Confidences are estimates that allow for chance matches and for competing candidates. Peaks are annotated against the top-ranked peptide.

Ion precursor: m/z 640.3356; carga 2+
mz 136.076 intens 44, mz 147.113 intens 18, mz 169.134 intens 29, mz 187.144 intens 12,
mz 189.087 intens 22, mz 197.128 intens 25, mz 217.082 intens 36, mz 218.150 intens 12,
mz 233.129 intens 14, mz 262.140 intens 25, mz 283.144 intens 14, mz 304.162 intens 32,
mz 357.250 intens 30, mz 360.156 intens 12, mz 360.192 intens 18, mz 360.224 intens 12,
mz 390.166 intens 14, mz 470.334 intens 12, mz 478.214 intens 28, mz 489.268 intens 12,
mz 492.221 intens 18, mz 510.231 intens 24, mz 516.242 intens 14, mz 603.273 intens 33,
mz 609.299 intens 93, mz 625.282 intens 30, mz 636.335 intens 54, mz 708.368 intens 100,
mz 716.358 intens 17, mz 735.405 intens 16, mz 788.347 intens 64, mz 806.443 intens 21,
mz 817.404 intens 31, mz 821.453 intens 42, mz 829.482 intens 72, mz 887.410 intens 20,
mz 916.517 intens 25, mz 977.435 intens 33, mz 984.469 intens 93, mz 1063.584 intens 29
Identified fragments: y7+ 829.482, b2+ 217.082, y3+ 357.250, y9+ 1063.584, y8+ 916.517, a2+ 189.087, y1+ 147.113, y4+ 470.334
Suggested sequence: SEFSPFDLPLK [0.99]
PTMs: none
Intensity explained: 19%
From protein: (P)ppGpp synthetase (FUT82_12790, A0A0B7GXH4)
Order not fixed by the main ion series: S1-E2, P5-D7, P9-L10
Apparently also in the isolation window: AHDSVVVLLPVYFTDDK [z=3] - y2+ 262.140, y4+ 478.214, b5+ 510.231, b6+ 609.299, y5+ 625.282, b7+ 708.368, y6+ 788.347, b8+ 821.453, y7+ 887.410, y8+ 984.469

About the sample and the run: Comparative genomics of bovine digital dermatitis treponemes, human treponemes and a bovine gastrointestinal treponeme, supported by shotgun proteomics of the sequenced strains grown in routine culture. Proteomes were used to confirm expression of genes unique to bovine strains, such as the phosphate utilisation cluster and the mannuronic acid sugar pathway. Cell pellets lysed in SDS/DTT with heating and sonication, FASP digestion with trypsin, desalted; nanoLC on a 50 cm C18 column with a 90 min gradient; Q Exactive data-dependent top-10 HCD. Experimental condition: organism: Treponema phagedenis; material: cell pellet. Cleaved with trypsin. The mass spectrometer was Q Exactive.